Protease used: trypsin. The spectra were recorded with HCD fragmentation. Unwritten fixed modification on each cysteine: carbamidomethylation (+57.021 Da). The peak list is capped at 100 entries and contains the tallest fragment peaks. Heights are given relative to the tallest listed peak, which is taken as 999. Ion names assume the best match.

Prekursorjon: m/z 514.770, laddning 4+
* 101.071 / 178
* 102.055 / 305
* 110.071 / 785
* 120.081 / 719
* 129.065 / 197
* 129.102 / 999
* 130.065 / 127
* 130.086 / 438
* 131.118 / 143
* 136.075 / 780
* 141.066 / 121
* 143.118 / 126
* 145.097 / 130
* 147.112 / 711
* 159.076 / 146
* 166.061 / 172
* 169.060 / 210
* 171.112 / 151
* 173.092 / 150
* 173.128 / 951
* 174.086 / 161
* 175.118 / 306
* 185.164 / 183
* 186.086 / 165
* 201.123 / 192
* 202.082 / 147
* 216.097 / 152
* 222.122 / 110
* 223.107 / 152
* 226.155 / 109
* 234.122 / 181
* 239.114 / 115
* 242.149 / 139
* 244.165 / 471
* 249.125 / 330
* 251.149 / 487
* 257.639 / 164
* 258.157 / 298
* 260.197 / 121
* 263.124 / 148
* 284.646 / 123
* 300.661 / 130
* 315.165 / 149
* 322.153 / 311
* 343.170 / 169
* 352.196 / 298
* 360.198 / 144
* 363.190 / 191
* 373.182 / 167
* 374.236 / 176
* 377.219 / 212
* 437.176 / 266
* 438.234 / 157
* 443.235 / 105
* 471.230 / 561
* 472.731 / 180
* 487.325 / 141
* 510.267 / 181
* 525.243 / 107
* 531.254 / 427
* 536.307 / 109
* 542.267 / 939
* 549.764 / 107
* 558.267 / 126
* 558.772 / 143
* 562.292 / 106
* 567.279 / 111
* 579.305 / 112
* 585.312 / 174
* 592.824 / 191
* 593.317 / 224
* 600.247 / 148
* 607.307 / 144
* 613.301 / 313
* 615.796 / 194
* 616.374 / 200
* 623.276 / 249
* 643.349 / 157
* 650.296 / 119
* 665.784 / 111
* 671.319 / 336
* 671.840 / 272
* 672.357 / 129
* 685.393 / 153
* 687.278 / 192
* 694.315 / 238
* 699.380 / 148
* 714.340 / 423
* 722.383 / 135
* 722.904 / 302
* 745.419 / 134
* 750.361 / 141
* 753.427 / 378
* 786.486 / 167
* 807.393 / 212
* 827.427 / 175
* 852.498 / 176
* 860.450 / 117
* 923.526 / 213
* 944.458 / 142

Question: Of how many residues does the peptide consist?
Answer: Number of residues: 19.

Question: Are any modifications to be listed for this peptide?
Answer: Negative.

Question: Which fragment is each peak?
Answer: Imm-Q (101.071), Imm-E (102.055), Imm-H (110.071), Imm-F (120.081), y1-H2O (129.102), y1-NH3 (130.086), y1 (147.112), y4(2+) (244.165), y2 (260.197), b5-NH3(2+) (263.124), b3 (343.170), y3 (374.236), y6(2+) (377.219), a4 (443.235), b4 (471.230), y4 (487.325), p-H2O(4+) (510.267), b5-NH3 (525.243), b5 (542.267), b11-H2O(2+) (558.267), b11-H2O(2+)+i (558.772), b11(2+) (567.279), a6 (585.312), y10(2+) (592.824), b6 (613.301), y5 (616.374), y11(2+) (643.349), b7 (714.340), y13(2+) (722.383), y6 (753.427), y7 (852.498), y8 (923.526)

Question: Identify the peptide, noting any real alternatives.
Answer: ARDQAATGTNFAVHEINIK
Reliability: 0.99
Other candidates: nothing close

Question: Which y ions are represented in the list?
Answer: y1, y2, y3, y4, y5, y6, y7, y8, y10, y11 and y13.

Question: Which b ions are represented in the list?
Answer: b3, b4, b5, b6, b7 and b11.

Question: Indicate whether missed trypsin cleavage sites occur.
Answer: 1, located after R2.